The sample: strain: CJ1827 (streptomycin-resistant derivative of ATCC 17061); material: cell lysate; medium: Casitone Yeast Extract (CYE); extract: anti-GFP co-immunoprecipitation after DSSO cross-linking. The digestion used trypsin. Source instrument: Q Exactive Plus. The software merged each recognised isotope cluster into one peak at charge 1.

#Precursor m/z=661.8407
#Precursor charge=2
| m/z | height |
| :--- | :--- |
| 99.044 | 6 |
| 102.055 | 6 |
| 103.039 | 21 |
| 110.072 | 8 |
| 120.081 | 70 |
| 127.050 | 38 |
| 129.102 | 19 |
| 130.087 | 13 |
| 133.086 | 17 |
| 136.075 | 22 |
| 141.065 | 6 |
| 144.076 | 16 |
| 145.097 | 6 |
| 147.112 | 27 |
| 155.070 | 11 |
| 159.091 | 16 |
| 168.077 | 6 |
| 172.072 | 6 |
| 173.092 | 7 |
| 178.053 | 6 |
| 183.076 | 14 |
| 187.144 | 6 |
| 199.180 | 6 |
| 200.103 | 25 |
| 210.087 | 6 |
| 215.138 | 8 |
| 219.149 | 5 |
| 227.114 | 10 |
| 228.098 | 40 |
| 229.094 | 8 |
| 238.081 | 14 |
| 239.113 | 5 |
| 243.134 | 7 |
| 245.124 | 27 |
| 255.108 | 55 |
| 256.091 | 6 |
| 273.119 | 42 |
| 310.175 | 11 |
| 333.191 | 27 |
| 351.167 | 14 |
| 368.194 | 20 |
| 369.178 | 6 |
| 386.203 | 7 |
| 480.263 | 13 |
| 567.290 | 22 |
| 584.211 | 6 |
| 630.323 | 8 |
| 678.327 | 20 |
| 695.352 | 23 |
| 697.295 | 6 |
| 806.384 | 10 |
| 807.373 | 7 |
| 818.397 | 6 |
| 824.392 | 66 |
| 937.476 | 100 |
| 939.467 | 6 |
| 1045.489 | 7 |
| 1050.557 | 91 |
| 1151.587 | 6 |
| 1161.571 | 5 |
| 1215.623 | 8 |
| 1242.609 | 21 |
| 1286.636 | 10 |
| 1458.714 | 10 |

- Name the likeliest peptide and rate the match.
  1. [+57.0215]-NTLLEQSFWK | fairly confident

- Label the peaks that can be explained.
  y1 147.112, y2 333.191, y3 480.263, y4 567.290, y5 695.352, y6 824.392, y7 937.476, y8 1050.557, b1 172.072, b2 273.119, b3 386.203, y1-H2O 129.102, y1-NH3 130.087, y5-NH3 678.327, y6-H2O 806.384, y6-NH3 807.373, b2-H2O 255.108, b2-NH3 256.091, b3-H2O 368.194, b3-NH3 369.178, a1 144.076, a2 245.124, internal TL-CO 187.144, internal TL 215.138, internal LE 243.134, imm. E 102.055, imm. F 120.081, imm. W 159.091

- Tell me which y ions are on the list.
  y1, y2, y3, y4, y5, y6, y7 and y8.

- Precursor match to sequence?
  m/z (calc) = 661.8406; error = +0.1 ppm.

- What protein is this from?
  Uncharacterized protein (BKM63_19670, A0A1J7C3A5), residues 23 to 32.

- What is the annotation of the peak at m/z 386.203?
  Peak at m/z 386.203, assigned b3: the first 3 residues (NTL), charge 1+.